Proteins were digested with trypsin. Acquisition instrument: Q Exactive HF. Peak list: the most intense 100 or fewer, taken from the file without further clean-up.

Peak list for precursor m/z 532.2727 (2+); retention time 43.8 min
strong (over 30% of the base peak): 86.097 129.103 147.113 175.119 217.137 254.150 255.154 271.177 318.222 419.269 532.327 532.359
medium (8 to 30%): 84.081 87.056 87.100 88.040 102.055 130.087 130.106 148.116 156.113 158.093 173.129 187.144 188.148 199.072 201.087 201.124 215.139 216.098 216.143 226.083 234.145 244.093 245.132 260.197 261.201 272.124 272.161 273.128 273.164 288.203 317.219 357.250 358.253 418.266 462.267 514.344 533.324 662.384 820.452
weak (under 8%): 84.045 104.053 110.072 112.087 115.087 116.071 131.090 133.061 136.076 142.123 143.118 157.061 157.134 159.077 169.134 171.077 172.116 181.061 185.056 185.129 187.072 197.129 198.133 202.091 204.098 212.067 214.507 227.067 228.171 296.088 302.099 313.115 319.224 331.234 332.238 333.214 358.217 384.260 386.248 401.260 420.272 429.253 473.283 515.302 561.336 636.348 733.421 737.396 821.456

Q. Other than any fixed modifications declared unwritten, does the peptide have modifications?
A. No, none.

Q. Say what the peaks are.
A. immonium E-H2O 84.05 | immonium L/I 86.10 | a1 87.06 | immonium L/I+i 87.10 | immonium E 102.06 | immonium R-NH3 112.09 | y1-NH3 158.09 | y1 175.12 | a2 216.10 | b2-H2O 226.08 | b2-NH3 227.07 | b2 244.09 | internal ATV-H2O 254.15 | y2-NH3 271.18 | internal ATV 272.16 | y2 288.20 | b3-H2O 313.12 | y4 462.27 | y5 561.34 | y6 662.38 | y7 733.42 | y8 820.45 | y8+i 821.46

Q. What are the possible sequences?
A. {"NESATVSSLR": 0.99}

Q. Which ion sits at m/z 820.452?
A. The peak at m/z 820.452 belongs to y8, i.e. the last 8 residues (SATVSSLR), charge 1+.

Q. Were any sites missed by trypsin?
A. No site was missed.